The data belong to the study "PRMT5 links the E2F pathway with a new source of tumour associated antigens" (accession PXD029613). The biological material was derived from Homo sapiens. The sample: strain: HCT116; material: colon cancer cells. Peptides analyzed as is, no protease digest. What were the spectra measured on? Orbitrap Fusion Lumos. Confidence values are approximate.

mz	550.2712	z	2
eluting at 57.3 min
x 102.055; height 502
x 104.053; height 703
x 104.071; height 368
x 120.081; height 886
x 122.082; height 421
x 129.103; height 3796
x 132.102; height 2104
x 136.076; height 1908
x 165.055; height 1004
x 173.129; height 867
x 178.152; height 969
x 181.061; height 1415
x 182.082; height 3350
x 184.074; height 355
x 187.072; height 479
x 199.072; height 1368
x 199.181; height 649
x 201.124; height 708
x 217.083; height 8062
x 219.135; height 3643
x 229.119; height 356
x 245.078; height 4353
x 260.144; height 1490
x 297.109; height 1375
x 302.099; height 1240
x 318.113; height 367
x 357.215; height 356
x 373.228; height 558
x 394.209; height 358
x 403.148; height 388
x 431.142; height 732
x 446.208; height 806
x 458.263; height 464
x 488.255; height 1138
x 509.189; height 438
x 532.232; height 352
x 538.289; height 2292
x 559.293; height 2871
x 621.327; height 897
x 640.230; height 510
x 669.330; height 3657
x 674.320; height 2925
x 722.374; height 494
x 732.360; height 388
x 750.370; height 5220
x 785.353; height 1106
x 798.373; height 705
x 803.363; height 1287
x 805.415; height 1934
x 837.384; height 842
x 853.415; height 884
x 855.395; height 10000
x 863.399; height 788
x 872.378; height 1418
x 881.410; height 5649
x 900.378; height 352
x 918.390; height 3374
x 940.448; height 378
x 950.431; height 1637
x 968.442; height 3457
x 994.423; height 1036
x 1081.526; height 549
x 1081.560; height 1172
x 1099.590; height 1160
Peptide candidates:
* KLSEYEMSI - high
Mods: none | Calculated monoisotopic mass: 1098.5267 Da | Intensity explained: 29% | Backbone bonds with an ion: 5 of 8 | From protein: Outer mitochondrial transmembrane helix translocase (ATAD1, Q8NBU5)
Annotated peaks: y1 132.102, y2 219.135, b4 458.263, b5 621.327, b6 750.370, b7 881.410, b8 968.442, y2-H2O 201.124, b6-H2O 732.360, b7-H2O 863.399, b8-H2O 950.431, a6 722.374, a7 853.415, a8 940.448, internal SEYE 509.189, E immonium 102.055, M immonium 104.053, Y immonium 136.076